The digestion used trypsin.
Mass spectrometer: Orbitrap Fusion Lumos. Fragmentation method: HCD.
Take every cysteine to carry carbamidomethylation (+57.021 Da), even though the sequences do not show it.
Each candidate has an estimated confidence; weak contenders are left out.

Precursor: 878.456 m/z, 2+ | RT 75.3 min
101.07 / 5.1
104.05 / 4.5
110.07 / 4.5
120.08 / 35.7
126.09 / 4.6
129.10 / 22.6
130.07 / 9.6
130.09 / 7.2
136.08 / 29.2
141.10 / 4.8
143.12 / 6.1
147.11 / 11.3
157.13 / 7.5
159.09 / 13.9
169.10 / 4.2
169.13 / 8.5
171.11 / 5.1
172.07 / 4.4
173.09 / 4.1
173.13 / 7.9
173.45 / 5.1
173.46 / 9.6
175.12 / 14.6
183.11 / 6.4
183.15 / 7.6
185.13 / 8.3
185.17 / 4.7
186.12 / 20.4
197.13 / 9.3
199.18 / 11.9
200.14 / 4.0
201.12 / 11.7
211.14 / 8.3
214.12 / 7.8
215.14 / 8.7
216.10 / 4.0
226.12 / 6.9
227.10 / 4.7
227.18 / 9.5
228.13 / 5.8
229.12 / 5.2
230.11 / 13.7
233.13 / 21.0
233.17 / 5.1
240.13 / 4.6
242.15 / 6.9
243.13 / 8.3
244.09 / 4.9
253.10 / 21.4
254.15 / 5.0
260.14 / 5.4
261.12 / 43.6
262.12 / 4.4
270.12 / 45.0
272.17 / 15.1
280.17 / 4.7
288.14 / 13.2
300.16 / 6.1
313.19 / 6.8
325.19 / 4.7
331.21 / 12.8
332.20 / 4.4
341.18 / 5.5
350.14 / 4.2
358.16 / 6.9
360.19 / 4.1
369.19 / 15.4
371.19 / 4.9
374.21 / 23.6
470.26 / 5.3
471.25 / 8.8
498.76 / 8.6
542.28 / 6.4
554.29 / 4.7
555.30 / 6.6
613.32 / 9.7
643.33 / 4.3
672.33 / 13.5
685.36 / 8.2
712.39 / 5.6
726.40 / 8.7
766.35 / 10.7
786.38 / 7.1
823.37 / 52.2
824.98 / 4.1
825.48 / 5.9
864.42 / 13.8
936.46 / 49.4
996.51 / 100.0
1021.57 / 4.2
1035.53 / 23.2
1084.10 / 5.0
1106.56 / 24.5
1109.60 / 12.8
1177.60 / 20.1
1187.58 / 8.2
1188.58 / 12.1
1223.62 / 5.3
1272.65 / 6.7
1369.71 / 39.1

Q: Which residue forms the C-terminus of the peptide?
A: It is arginine (R).

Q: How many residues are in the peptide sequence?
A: It contains 15 residues.

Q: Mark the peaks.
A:
175.12: y1 +R
331.21: y3 +VG
672.33: y6 +PED
786.38: y7 +N
996.51: y9 +PI
498.76: y9^2
1109.60: y10 +L
555.30: y10^2
1272.65: y11 +Y
1369.71: y12 +P
685.36: y12^2
288.14: b2 +WT
270.12: b2-18
369.19: b3-18
260.14: a2
325.19: internal PIN
360.19: internal VPY
374.21: internal PYL
136.08: imm Y
159.09: imm W

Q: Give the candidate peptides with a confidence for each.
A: WTVPYLPINPEDVGR (0.99)

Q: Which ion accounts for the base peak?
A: The ion y9 accounts for m/z 996.51: the last 9 residues (PINPEDVGR), charge 1+.

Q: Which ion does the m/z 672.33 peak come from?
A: The annotation at m/z 672.33 is y6, which stands for the last 6 residues (PEDVGR), charge 1+.

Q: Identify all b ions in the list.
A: b2.